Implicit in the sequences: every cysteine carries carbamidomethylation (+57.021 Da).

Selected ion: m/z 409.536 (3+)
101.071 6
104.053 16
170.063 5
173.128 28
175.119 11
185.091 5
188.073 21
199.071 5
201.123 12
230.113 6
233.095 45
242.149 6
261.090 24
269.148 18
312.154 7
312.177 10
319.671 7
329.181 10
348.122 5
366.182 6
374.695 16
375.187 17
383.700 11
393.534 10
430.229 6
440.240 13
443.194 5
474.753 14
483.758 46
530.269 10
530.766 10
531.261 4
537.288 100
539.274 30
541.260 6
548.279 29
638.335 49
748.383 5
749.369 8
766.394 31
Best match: MESLQTPQHR, firm
Mods: none; Molecular formula: C50H83N17O17S; Bonds covered: 9 of 9; Neutral mass: 1225.586 Da; Order taken from the database: none
Labelled peaks:
ion	m/z
y4+	537.29
y5+	638.34
y8++	483.76
a2+	233.10
y6+	766.39
y9-H2O++	539.27
y9++	548.28
SL-CO internal	173.13
b2+	261.09
y4++	269.15
y6-NH3++	375.19
y6-H2O++	374.70
imm. M	104.05
y8-H2O++	474.75
y3+	440.24
SL internal	201.12
y6++	383.70
y1+	175.12
y2+	312.18
SLQ internal	329.18
y6-NH3+	749.37
y5++	319.67
LQ internal	242.15
SLQT internal	430.23
QT internal	230.11
imm. Q	101.07
b3+	348.12
b4-H2O+	443.19
y6-H2O+	748.38

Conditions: Sample conditions: run type: standard. Spectra were acquired by HCD fragmentation. Sample: chemically synthesised peptides.